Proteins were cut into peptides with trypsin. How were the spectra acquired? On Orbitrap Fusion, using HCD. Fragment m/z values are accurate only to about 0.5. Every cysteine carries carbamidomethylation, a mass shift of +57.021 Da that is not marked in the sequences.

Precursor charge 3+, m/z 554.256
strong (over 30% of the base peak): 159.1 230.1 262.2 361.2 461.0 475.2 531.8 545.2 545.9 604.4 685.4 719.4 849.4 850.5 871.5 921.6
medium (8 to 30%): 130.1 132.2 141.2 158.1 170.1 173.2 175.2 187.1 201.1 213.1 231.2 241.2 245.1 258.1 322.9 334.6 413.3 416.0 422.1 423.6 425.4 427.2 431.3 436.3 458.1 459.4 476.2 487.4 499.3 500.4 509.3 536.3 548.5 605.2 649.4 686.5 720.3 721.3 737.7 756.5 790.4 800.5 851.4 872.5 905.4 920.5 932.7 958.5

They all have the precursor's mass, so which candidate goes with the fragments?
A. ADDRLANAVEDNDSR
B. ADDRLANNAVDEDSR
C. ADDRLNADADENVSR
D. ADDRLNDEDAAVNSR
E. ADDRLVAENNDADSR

C: ADDRLNADADENVSR.

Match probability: 0.99
Identified fragments: 158.1 is y1-17 | 159.1 is a2 | 175.2 is y1 | 187.1 is b2 | 262.2 is y2 | 361.2 is y3 | 436.3 is b8^2 | 475.2 is y4 | 476.2 is y4 M+1 | 545.9 is y10^2 | 548.5 is precursor-18^3 | 604.4 is y5 | 685.4 is b6 | 686.5 is b6 M+1 | 719.4 is y6 | 756.5 is b7 | 790.4 is y7 | 871.5 is b8 | 872.5 is b8 M+1 | 905.4 is y8 | 958.5 is y9-18